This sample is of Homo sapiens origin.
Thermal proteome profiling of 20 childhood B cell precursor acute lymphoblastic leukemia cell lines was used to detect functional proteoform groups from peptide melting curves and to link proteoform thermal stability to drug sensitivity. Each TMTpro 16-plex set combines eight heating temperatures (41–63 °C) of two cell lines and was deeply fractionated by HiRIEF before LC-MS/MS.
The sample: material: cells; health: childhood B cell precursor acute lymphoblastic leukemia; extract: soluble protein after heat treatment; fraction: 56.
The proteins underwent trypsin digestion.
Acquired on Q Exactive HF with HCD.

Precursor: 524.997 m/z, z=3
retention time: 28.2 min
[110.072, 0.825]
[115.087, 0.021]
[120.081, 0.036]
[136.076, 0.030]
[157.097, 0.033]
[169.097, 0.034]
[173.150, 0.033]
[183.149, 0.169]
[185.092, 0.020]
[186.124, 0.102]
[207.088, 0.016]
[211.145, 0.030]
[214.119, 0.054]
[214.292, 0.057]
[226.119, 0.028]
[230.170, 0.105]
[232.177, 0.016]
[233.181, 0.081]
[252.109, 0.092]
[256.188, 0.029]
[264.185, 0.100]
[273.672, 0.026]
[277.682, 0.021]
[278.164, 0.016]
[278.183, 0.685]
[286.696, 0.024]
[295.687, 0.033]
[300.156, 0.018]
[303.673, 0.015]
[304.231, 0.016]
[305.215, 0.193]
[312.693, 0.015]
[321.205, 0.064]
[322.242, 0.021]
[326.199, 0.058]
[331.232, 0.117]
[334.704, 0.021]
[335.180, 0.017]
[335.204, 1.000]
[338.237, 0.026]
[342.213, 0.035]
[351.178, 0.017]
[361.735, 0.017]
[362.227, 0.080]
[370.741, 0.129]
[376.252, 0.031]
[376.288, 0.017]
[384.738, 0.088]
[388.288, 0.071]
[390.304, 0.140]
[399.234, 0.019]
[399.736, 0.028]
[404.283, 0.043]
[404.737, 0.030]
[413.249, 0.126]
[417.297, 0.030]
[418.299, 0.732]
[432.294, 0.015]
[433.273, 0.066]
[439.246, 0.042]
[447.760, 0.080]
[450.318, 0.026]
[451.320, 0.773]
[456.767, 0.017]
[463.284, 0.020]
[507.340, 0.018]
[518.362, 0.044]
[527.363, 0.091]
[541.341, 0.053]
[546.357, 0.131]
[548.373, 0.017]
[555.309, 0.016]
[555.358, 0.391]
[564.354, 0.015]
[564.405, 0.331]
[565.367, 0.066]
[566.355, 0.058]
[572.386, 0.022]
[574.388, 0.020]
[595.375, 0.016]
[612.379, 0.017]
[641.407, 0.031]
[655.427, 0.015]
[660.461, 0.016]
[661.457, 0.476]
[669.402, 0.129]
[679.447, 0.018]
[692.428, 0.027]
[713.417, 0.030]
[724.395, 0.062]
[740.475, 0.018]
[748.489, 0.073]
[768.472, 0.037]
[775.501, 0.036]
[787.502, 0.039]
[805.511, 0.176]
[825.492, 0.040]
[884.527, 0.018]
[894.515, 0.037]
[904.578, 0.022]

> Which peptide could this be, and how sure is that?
{"(tmtpro)-IHNVGSPLK(tmtpro)": "99%"}

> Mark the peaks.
{"110.072": "H immonium", "157.097": "int. VG", "183.149": "int. PL-CO", "185.092": "int. SP", "186.124": "int. NV-CO", "211.145": "int. PL", "214.119": "int. NV", "252.109": "int. HN", "278.183": "b2 2+", "305.215": "tag ion", "326.199": "b3-H2O 2+", "331.232": "y3 2+", "335.204": "b3 2+", "351.178": "int. HNV", "384.738": "b4 2+", "390.304": "a1", "404.737": "b5-NH3 2+", "413.249": "b5 2+", "418.299": "b1", "447.760": "b6-H2O 2+", "451.320": "y1", "456.767": "b6 2+", "527.363": "a2", "555.358": "b2", "564.405": "y2", "641.407": "a3", "661.457": "y3", "669.402": "b3", "740.475": "a4", "748.489": "y4", "768.472": "b4", "787.502": "y5-H2O", "805.511": "y5", "825.492": "b5", "894.515": "b6-H2O", "904.578": "y6"}

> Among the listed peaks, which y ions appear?
y1, y2, y3, y4, y5 and y6.

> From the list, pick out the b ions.
b1, b2, b3, b4, b5 and b6.